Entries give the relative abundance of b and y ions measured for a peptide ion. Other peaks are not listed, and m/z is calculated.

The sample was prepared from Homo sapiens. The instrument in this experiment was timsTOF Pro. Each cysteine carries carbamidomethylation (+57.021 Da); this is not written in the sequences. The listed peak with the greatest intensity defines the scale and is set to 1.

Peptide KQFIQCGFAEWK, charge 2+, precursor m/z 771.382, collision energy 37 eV
333.192=0.775 [y2]  404.229=1.000 [b3]  462.235=0.742 [y3]
517.313=0.494 [b4]  533.272=0.427 [y4]  737.362=0.854 [y6]
862.424=0.449 [b7]  897.392=0.551 [y7]  1025.451=0.259 [y8]
1080.530=0.551 [b9]  1138.535=0.348 [y9]  1209.572=0.259 [b10]
1285.603=0.393 [y10]

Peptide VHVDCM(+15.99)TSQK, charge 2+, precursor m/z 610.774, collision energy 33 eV
237.135=0.269 [b2]  336.203=0.704 [b3]  362.203=0.380 [y3]
463.251=0.278 [y4]  611.261=1.000 [b5]  758.296=0.621 [b6]
770.317=0.500 [y6]  885.344=0.741 [y7]  984.412=0.481 [y8]
1121.471=0.629 [y9]

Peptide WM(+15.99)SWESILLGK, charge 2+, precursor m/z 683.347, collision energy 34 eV
204.134=0.700 [y2]  317.218=0.977 [y3]  334.122=0.306 [b2]
421.154=0.482 [b3]  430.302=0.600 [y4]  543.386=0.318 [y5]
607.233=0.141 [b4]  630.419=0.276 [y6]  736.276=0.135 [b5]
759.461=0.394 [y7]  936.392=0.259 [b7]  945.540=0.359 [y8]
1032.572=1.000 [y9]  1162.560=0.071 [b9]  1179.608=0.329 [y10]
1219.582=0.200 [b10]

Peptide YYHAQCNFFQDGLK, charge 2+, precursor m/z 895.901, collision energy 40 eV
260.197=0.302 [y2]  317.218=0.185 [y3]  327.134=0.161 [b2]
432.245=0.488 [y4]  464.193=1.000 [b3]  535.230=0.457 [b4]
560.304=0.352 [y5]  663.289=0.284 [b5]  707.372=0.519 [y6]
823.319=0.290 [b6]  854.441=0.475 [y7]  937.362=0.161 [b7]
968.484=0.624 [y8]  1084.431=0.068 [b8]  1128.514=0.068 [y9]
1231.499=0.148 [b9]  1256.573=0.173 [y10]  1327.610=0.068 [y11]
1359.557=0.062 [b10]  1474.584=0.062 [b11]  1644.690=0.074 [b13]

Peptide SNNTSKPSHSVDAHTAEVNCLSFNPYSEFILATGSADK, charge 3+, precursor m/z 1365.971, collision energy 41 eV
477.230=0.492 [y5]  578.278=0.810 [y6]  632.300=0.651 [b6]
649.315=0.413 [y7]  762.399=0.508 [y8]  782.361=1.000 [b15²⁺]
931.935=0.810 [b18²⁺]  1040.476=0.698 [b10]  1125.514=0.397 [b21²⁺]
1325.608=0.603 [b13]

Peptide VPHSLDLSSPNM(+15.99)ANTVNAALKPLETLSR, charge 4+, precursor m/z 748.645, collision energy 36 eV
334.187=0.082 [b3]  375.235=0.269 [y3]  381.711=0.366 [b7²⁺]
408.235=0.105 [y7²⁺]  421.219=0.171 [b4]  472.282=0.350 [y8²⁺]
476.283=0.101 [y4]  517.269=0.179 [b10²⁺]  534.303=0.206 [b5]
564.343=0.152 [y10²⁺]  574.291=0.420 [b11²⁺]  599.861=0.226 [y11²⁺]
605.325=0.152 [y5]  647.808=0.253 [b12²⁺]  649.330=0.210 [b6]
656.883=0.300 [y12²⁺]  706.417=0.339 [y13²⁺]  718.409=0.109 [y6]
740.348=0.175 [b14²⁺]  756.941=0.179 [y14²⁺]  762.414=0.471 [b7]
813.962=0.245 [y15²⁺]  815.462=1.000 [y7]  849.446=0.408 [b8]
849.481=0.230 [y16²⁺]  922.999=0.167 [y17²⁺]  932.947=0.210 [b18²⁺]
936.479=0.261 [b9]  943.557=0.082 [y8]  980.020=0.230 [y18²⁺]
1028.546=0.187 [y19²⁺]  1056.641=0.148 [y9]  1147.574=0.051 [b11]
1198.715=0.132 [y11]  1294.610=0.093 [b12]  1312.758=0.121 [y12]
1329.692=0.210 [y25²⁺]  1411.827=0.163 [y13]

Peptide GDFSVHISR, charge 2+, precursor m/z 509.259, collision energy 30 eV
262.151=0.455 [y2]  320.124=0.264 [b3]  375.235=0.421 [y3]
407.156=0.223 [b4]  512.294=1.000 [y4]  611.362=0.095 [y5]
643.283=0.045 [b6]  698.394=0.843 [y6]  756.367=0.281 [b7]
845.463=0.318 [y7]

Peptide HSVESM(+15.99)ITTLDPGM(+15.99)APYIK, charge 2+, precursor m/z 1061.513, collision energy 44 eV
453.209=0.787 [b4]  520.313=0.416 [y4]  540.241=0.461 [b5]
591.350=1.000 [y5]  795.407=0.506 [y7]  800.361=0.629 [b7]
892.460=0.483 [y8]  1007.487=0.303 [y9]  1115.540=0.427 [b10]
1230.567=0.315 [b11]

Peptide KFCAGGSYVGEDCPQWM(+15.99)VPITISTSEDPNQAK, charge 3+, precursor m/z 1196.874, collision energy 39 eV
436.201=0.556 [b3]  507.238=0.434 [b4]  514.237=0.748 [b10²⁺]
557.304=0.556 [y5]  672.331=0.626 [y6]  708.313=0.212 [b7]
750.881=0.434 [y14²⁺]  800.415=0.808 [y15²⁺]  828.843=0.475 [b15²⁺]
871.377=0.273 [b8]  873.933=0.586 [y16²⁺]  888.406=0.545 [y8]
921.882=0.737 [b16²⁺]  966.972=0.717 [y17²⁺]  970.445=0.626 [b9]
989.453=0.485 [y9]  995.400=0.273 [b17²⁺]  1044.934=0.838 [b18²⁺]
1076.485=0.404 [y10]  1079.528=0.465 [y19²⁺]  1150.003=0.374 [b20²⁺]
1156.509=0.202 [b11]  1159.543=0.616 [y20²⁺]  1189.570=1.000 [y11]
1200.526=0.101 [b21²⁺]  1257.068=0.636 [b22²⁺]  1271.536=0.414 [b12]
1281.578=0.444 [y22²⁺]  1290.617=0.101 [y12]  1300.585=0.344 [b23²⁺]
1310.089=0.606 [y23²⁺]  1431.567=0.333 [b13]  1516.659=0.495 [b27²⁺]
1565.186=0.505 [b28²⁺]  1599.822=0.212 [y15]

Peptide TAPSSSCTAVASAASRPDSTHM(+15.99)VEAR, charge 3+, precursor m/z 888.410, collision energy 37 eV
357.177=0.431 [b4]  444.209=0.169 [b5]  657.815=0.923 [y11²⁺]
691.272=0.815 [b7]  815.884=0.815 [y15²⁺]  851.402=0.169 [y16²⁺]
936.455=0.938 [y18²⁺]  946.441=0.738 [y8]  962.425=0.400 [b10]
986.979=0.677 [y19²⁺]  1066.994=0.969 [y20²⁺]  1110.510=1.000 [y21²⁺]
1154.026=0.584 [y22²⁺]  1197.542=0.354 [y23²⁺]  1246.069=0.923 [y24²⁺]

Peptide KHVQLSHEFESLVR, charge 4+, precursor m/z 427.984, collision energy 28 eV
266.161=0.151 [b2]  274.187=0.818 [y2]  365.230=0.147 [b3]
387.271=0.408 [y3]  415.735=0.145 [b7²⁺]  440.232=0.023 [y7²⁺]
474.303=1.000 [y4]  480.257=0.373 [b8²⁺]  493.288=0.140 [b4]
508.762=0.161 [y8²⁺]  552.278=0.170 [y9²⁺]  553.791=0.128 [b9²⁺]
603.346=0.534 [y5]  606.372=0.256 [b5]  608.820=0.240 [y10²⁺]
618.312=0.128 [b10²⁺]  693.404=0.221 [b6]  750.414=0.552 [y6]
830.463=0.086 [b7]  879.457=0.191 [y7]  959.506=0.107 [b8]
1016.516=0.114 [y8]  1103.548=0.077 [y9]